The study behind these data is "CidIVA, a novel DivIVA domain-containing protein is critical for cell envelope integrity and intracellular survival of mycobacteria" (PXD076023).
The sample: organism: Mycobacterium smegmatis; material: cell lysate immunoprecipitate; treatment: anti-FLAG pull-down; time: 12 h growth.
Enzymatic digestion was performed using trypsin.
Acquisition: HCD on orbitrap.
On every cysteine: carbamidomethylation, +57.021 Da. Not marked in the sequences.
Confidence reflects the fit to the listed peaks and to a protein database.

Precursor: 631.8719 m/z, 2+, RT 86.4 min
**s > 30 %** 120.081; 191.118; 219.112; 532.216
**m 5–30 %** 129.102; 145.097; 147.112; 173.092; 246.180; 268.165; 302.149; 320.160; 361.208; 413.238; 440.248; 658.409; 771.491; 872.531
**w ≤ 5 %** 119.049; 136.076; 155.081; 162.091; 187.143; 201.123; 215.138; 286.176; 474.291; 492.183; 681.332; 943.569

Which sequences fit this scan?
FATATLALIDVK (confidence 0.99)

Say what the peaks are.
imm. F (120.081), y1-H2O (129.102), int. AT-CO (145.097), y1 (147.112), int. AT-H2O (155.081), int. AT (173.092), int. TL-CO (187.143), a2 (191.118), int. TL (215.138), b2 (219.112), y2 (246.180), int. ATL-H2O (268.165), int. ATL (286.176), b3-H2O (302.149), b3 (320.160), y3 (361.208), int. ALID (413.238), y4 (474.291), y6 (658.409), y7 (771.491), y8 (872.531), y9 (943.569)

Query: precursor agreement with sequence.
The theoretical value, m/z 631.8714, yields a relative error of +0.8 ppm.

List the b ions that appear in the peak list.
b2 and b3.